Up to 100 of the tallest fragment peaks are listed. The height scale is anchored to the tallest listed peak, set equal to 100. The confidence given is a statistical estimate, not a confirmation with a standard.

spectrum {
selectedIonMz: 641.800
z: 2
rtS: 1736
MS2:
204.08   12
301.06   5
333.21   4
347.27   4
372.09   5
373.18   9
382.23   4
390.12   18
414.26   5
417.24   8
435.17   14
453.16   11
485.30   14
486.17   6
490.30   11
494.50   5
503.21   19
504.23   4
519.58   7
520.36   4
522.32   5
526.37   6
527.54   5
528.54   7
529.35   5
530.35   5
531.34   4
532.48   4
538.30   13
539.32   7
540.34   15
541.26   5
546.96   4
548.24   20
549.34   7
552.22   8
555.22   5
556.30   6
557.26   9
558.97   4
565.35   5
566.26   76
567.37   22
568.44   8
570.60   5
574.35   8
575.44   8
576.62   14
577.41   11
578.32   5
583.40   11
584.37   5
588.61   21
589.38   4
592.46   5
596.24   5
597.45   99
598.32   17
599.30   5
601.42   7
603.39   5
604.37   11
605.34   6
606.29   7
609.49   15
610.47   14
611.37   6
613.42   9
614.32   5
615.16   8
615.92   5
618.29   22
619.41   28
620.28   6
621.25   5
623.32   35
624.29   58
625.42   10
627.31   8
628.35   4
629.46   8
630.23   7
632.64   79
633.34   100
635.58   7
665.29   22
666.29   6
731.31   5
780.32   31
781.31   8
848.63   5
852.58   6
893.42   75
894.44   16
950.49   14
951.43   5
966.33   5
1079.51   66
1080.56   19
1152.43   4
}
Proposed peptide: VHAEDLDLGENA [0.99]
Formula: C53H83N15O22 | Matched intensity: 42% | Cleavages seen: 7 of 11 | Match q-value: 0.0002 | Precursor neutral mass: 1281.585 Da | Order not fixed by the main ion series: V1-D5
Fragment matches: 204.08 -> y2; 333.21 -> y3; 372.09 -> y4-H2O; 373.18 -> y4-NH3; 390.12 -> y4; 485.30 -> y5-H2O; 503.21 -> y5; 504.23 -> y5 isotope; 540.34 -> b10++; 552.22 -> b5; 583.40 -> y11-H2O++; 597.45 -> b11++; 618.29 -> y6; 632.64 -> precursor-H2O++; 665.29 -> b6; 666.29 -> b6 isotope; 731.31 -> y7; 780.32 -> b7; 781.31 -> b7 isotope; 893.42 -> b8; 894.44 -> b8 isotope; 950.49 -> b9; 951.43 -> b9 isotope; 1079.51 -> b10; 1080.56 -> b10 isotope

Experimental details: The sample: run type: standard; material: synthetic tryptic peptide pool. These are CID spectra acquired on Orbitrap Fusion ETD. MS2 resolution: low (0.5 m/z tolerance). The peptides are synthetic standards.